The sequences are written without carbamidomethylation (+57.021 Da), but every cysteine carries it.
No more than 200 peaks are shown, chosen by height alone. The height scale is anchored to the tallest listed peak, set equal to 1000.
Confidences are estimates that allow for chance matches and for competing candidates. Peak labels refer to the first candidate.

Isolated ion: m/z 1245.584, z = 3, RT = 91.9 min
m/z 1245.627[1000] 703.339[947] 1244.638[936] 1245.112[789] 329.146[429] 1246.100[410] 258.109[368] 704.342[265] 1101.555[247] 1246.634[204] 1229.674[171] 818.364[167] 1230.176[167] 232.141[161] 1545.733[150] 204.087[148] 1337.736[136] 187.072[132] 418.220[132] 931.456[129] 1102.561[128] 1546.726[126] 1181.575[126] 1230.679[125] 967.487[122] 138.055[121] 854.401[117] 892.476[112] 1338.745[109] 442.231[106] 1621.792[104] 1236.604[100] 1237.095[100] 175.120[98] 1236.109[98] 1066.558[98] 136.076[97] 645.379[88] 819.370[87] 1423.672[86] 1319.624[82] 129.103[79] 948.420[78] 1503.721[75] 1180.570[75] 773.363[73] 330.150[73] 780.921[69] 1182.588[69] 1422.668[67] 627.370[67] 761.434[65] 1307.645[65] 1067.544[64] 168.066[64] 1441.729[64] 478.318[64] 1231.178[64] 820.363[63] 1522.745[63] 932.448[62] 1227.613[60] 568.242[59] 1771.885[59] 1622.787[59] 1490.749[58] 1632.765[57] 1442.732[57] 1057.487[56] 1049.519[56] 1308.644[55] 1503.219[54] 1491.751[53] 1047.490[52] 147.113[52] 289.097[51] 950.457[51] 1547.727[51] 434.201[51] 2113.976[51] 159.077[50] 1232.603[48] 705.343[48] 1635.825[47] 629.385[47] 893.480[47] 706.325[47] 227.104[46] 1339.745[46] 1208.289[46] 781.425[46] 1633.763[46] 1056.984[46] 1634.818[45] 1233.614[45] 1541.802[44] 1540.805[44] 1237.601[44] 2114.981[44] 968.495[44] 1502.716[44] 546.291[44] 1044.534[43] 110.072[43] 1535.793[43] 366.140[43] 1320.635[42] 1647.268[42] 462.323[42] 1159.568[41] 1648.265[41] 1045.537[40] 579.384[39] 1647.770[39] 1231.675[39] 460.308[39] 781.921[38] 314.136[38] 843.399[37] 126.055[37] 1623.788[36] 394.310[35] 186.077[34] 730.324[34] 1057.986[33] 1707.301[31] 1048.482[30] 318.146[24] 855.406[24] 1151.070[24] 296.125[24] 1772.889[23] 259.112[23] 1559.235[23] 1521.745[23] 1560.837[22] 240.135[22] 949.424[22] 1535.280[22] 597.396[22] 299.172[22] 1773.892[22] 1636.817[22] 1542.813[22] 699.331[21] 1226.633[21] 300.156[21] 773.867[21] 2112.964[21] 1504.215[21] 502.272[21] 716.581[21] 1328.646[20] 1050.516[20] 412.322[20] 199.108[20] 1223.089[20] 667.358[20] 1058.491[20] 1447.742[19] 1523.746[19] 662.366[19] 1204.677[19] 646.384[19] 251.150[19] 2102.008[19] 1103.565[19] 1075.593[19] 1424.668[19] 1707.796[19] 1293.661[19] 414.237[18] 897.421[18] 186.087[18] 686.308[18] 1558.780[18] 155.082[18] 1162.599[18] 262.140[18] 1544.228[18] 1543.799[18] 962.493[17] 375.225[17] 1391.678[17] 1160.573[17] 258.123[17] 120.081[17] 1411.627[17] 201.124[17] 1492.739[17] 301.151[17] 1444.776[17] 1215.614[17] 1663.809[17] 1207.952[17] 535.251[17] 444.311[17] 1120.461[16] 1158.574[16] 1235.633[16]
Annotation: y1 (175.120), y2 (232.141), y4 (434.201), y5 (535.251), y7 (703.339), y8 (818.364), y9 (931.456), y10 (1044.534), y11 (1101.555), y12 (1232.603), y13 (1319.624), y15 (1545.733), y15^2 (773.363), y16 (1632.765), y20 (2112.964), y20^2 (1056.984), y29^2 (1502.716), b2 (187.072), b3 (258.109), b4 (329.146), b5 (442.231), b7 (730.324), b14 (1391.678), b15 (1490.749), b16 (1621.792), b20 (2102.008), y7-17 (686.308), a2 (159.077), a4 (301.151), a5 (414.237), int PG (155.082), int PE-28 (199.108), int PE (227.104), int HI (251.150), int CQ (289.097), int SPE-18 (296.125), int SPE (314.136), int PGY (318.146), int PGYYS (568.242), imm H (110.072), imm Y (136.076), b3 M+1 (259.112), b4 M+1 (330.150), y7 M+1 (704.342), y7 M+2 (705.343), y15^2 M+1 (773.867), y8 M+1 (819.370), y10 M+1 (1045.537), y20^2 M+1 (1057.487), y20^2 M+2 (1057.986), y20^2 M+3 (1058.491), y11 M+1 (1102.561), y11 M+2 (1103.565), y12 M+1 (1233.614), y13 M+1 (1320.635), b15 M+1 (1491.751), y29^2 M+1 (1503.219), y29^2 M+2 (1503.721), y29^2 M+3 (1504.215), y15 M+1 (1546.726), y15 M+2 (1547.727), b16 M+1 (1622.787), b16 M+2 (1623.788), y16 M+1 (1633.763), y20 M+1 (2113.976), y20 M+2 (2114.981)
Proposed peptides:
1) DAAAICQPSAGVHIVMPGYYSPESMGLLDPATSDGR via the M+1 peak 0.90
PTMs: only the fixed ones
Formula: C160H249N43O54S3
Monoisotopic mass: 3732.7222 Da
Protein match: Glycerol-3-phosphate dehydrogenase, mitochondrial (GPD2, P43304)
Residues: 304-339
Protein's organism: Homo sapiens
Residues the ladder does not order: D1-A2, C6-Q7, P8-I14, P17-Y20, P22-E23, P30-A31, S33-D34

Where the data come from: The sample originates from Homo sapiens. Experimental condition: material: bladder tissue; method: LC-MS/MS, Q Exactive HF. Proteins were cut into peptides with trypsin. Note that fragmentation was by HCD.